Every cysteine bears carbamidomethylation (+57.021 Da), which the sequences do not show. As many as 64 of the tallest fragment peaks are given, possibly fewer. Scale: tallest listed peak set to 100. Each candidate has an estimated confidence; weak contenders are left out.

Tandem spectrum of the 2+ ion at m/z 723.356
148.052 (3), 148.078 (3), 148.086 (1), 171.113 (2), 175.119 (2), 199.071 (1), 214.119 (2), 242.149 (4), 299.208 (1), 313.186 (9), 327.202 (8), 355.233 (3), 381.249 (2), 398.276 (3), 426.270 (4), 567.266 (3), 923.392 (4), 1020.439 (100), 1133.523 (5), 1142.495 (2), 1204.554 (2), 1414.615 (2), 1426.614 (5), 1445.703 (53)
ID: VAAALPGMESTQDR
Match confidence: 0.90
Modified residues: none; Theoretical neutral mass: 1444.6980 Da; Backbone bonds with an ion: 6 of 13; Protein: Ras-related protein Rab-6A (RAB6A, P20340); Position in protein: 170-183; Protein's organism: Homo sapiens
Matched peaks:
171.113 b(2)+
175.119 y(1)+
214.119 internal-AAA
242.149 b(3)+
313.186 b(4)+
327.202 internal-AAAL
398.276 a(5)+
426.270 b(5)+
567.266 y(10)++
923.392 y(8)+
1020.439 y(9)+
1133.523 y(10)+
1204.554 y(11)+
1445.703 precursor+

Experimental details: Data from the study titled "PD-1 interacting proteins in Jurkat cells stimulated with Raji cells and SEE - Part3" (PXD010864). The sample was obtained from Homo sapiens. Experimental condition: strain: Jurkat T cells with Raji B cells; material: cell lysate; extract: Strep-Tactin affinity purification of PD-1 complexes. The sample was digested using trypsin. MS/MS acquired on Orbitrap Fusion Lumos. The peak lists were processed by MaxQuant, which moves fragments of known charge to their 1+ m/z.